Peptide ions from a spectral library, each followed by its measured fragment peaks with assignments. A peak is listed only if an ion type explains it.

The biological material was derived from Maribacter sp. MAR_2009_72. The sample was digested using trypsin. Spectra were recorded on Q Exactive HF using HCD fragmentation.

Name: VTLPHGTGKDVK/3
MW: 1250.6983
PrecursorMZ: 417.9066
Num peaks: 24
110.071 280 immonium H
129.102 999 y1-H2O
130.086 213 y1-NH3
147.113 439 y1
173.128 820 a2
183.113 112 b2-H2O
187.144 380 int. TL-CO
197.128 214 int. TL-H2O
201.123 357 b2
207.124 73 int. PH-CO
215.139 222 int. TL
228.172 66 y2-H2O
235.119 268 int. PH
246.181 853 y2
296.197 70 b3-H2O
421.229 554 y8 2+
460.751 381 y9-H2O 2+
469.756 802 y9 2+
517.295 92 y10-H2O 2+
526.297 174 y10 2+
576.821 217 y11 2+
704.393 417 y7
841.450 125 y8
938.506 199 y9
Probability correct: 0.99

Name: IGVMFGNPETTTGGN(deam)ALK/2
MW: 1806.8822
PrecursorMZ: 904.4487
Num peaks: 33
129.103 124 y1-H2O
130.086 51 y1-NH3
147.113 93 y1
157.133 55 int. AL-CO
171.113 98 b2
185.129 48 int. AL
187.070 47 int. N(deam)A
212.103 72 int. NP
227.103 48 int. PE
251.122 61 int. MF-CO
260.197 47 y2
270.181 309 b3
279.116 77 int. MF
288.139 124 int. GVM
331.234 54 y3
373.227 50 a4
401.222 55 b4
435.205 101 int. GVMF
446.260 102 y4
503.279 86 y5
545.272 80 y11 2+
560.301 145 y6
661.349 90 y7
702.330 112 b7-NH3
762.398 103 y8
863.447 172 y9
992.482 44 y10
1071.525 81 y11-H2O
1089.542 999 y11
1203.594 88 y12
1260.603 336 y13
1407.676 231 y14
1538.715 72 y15
Probability correct: 0.99

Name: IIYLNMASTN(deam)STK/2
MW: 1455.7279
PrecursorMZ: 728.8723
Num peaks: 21
129.102 527 y1-H2O
130.087 96 y1-NH3
136.076 692 immonium Y
147.113 286 y1
159.077 72 int. AS
199.180 999 a2
227.175 751 b2
228.136 98 int. LN
249.161 317 int. IY-CO
277.155 159 int. IY
335.193 97 y3
390.239 393 b3
391.196 135 int. YLN
551.267 77 y5
638.296 271 y6
709.337 425 y7
840.376 290 y8
937.392 72 y9-NH3
954.419 692 y9
1067.508 340 y10
1230.566 567 y11
Probability correct: 0.95

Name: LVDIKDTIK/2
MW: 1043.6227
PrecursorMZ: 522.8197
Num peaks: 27
74.061 34 immonium T
84.081 166 immonium K-NH3
86.097 999 immonium L/I
129.102 243 y1-H2O
130.086 135 y1-NH3
147.113 236 y1
185.165 651 a2
187.144 30 int. TI-CO
213.160 170 b2
215.103 28 int. VD
215.139 32 int. TI
244.129 25 int. KD
260.197 47 y2
328.187 152 b3
359.230 69 y6 2+
361.245 68 y3
408.232 21 y7-NH3 2+
416.742 145 y7 2+
458.257 44 y4-H2O
466.276 158 y8 2+
476.273 64 y4
604.374 110 y5
717.455 103 y6
785.436 31 b7
814.462 24 y7-H2O
832.476 360 y7
931.541 52 y8
Probability correct: 0.99

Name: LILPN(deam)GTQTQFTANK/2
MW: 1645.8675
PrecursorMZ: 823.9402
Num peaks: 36
129.102 147 y1-H2O
130.086 32 y1-NH3
147.113 76 y1
183.149 33 int. LP-CO
185.091 41 int. PN(deam)-CO
199.180 722 a2
211.143 31 int. LP
213.087 104 int. PN(deam)
227.175 999 b2
244.128 39 y2-NH3
261.156 120 y2
270.108 49 int. PN(deam)G
332.194 96 y3
340.261 76 b3
371.155 41 int. PN(deam)GT
433.239 113 y4
499.213 51 int. PN(deam)GTQ
580.314 146 y5
645.309 178 y12-H2O 2+
654.315 799 y12 2+
691.338 28 y6-NH3
701.844 47 y13-H2O 2+
702.347 51 y13-NH3 2+
708.370 75 y6
710.858 254 y13 2+
809.415 151 y7
920.443 33 y8-NH3
937.473 85 y8
1038.532 56 y9
1077.532 26 y10-H2O
1095.541 203 y10
1210.573 163 y11
1289.603 66 y12-H2O
1290.610 76 y12-NH3
1307.623 695 y12
1420.723 75 y13
Probability correct: 0.99